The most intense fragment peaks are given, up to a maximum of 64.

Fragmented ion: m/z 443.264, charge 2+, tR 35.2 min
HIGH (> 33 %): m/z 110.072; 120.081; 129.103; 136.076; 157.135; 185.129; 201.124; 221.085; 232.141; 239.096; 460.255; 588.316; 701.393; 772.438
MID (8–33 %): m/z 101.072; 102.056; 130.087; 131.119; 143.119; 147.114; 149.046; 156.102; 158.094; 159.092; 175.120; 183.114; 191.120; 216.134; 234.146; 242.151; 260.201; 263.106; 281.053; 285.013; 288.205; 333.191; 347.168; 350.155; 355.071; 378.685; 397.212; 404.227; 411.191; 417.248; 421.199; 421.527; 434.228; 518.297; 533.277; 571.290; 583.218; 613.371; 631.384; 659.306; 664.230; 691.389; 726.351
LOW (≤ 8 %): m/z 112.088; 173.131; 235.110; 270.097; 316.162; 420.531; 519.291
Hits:
- IALQLDGR [99%]
Mods: none | Molecular formula: C38H68N12O12 | Calculated monoisotopic mass: 884.5080 Da | Backbone bonds with an ion: 7 of 7 | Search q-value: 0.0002 | From protein: Protein ATP12, mitochondrial (ATP12, P22135) | Residues: 69-76 | Organism: Saccharomyces cerevisiae | Measured neutral mass: 884.513 Da
Peak identities: {"232.141": "y2", "772.438": "y7", "185.129": "b2", "157.135": "a2", "588.316": "y5", "701.393": "y6", "460.255": "y4", "175.120": "y1", "101.072": "imm. Q", "571.290": "y5-NH3", "158.094": "y1-NH3", "347.168": "y3", "112.088": "imm. R-NH3"}

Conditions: Sample source (organism): Saccharomyces cerevisiae. Enzyme used for proteolysis: trypsin. The technique used to fragment the peptides was HCD.